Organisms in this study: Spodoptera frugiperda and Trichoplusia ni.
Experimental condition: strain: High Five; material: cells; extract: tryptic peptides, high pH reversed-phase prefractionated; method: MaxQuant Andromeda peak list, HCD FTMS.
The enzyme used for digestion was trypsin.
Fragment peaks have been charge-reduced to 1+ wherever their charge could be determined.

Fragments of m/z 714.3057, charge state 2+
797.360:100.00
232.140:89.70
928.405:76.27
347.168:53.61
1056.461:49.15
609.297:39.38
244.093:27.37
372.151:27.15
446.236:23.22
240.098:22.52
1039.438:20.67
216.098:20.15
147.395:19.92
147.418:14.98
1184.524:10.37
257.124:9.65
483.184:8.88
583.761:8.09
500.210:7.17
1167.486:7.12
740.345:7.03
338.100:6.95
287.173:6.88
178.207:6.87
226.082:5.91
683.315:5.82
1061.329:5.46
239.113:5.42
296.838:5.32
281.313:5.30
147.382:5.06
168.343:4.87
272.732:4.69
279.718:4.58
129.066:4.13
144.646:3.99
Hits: {"NEQQMGMYVN[Deamidated]GR": 0.99}
Modified residues: deamidation on N10 | Formula: C57H90N18O21S2 | From protein: Carbohydrate-responsive element-binding protein isoform X1 (LOC113504462, A0A7E5WPB5)
Assigned peaks: 216.098 -> a2; 226.082 -> b2-H2O; 232.140 -> y2; 244.093 -> b2; 257.124 -> int(QQ); 347.168 -> y3; 372.151 -> b3; 446.236 -> y4; 483.184 -> b4-NH3; 500.210 -> b4; 609.297 -> y5; 740.345 -> y6; 797.360 -> y7; 928.405 -> y8; 1039.438 -> y9-NH3; 1056.461 -> y9; 1167.486 -> y10-NH3; 1184.524 -> y10